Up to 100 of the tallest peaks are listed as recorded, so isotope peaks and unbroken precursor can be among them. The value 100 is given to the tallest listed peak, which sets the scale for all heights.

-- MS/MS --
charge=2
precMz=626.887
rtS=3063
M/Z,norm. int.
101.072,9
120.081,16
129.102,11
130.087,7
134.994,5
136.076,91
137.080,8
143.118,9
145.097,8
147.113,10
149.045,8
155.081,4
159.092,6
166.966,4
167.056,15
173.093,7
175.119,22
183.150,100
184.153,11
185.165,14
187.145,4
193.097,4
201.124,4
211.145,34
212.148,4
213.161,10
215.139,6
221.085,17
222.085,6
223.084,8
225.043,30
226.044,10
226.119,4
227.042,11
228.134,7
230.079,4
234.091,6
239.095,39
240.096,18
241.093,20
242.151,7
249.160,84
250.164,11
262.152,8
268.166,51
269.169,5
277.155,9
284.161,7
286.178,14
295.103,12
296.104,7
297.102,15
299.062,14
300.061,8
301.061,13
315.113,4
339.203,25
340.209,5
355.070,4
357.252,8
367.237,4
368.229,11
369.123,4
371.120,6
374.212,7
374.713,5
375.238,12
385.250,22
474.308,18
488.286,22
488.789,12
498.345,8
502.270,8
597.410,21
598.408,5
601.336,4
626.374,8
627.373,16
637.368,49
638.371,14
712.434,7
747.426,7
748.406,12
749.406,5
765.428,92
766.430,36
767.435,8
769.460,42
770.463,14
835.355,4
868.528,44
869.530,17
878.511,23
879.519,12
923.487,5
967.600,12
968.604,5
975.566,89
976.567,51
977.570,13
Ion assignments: b3-H2O = 268.166, b9 = 868.528, y7 = 769.460, b4 = 385.250, y1 = 175.119, y5 = 597.410, b9 isotope = 869.530, y7 isotope = 770.463, b3 = 286.178, y9 = 967.600, y3-NH3 = 368.229, a4 = 357.252, y4 = 498.345, a2 = 145.097, y6 = 712.434, b2 = 173.093, y9 isotope = 968.604, b3-H2O isotope = 269.169, y5 isotope = 598.408, b2-H2O = 155.081, b4-H2O = 367.237
Interpretation: ATLVVGN(deam)VLPLR
Assignment confidence: very strong, 99%
Modified residues: deamidation on N7
Elemental formula: C57H101N15O16
Matched intensity: 20%
Bond coverage: 9 of 11
Residues whose order the peaks leave open: A1-T2, P10-L11

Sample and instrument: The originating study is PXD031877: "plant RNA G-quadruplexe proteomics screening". Sample organism: Arabidopsis thaliana. The digestion used trypsin. Data acquired on Q Exactive HF-X.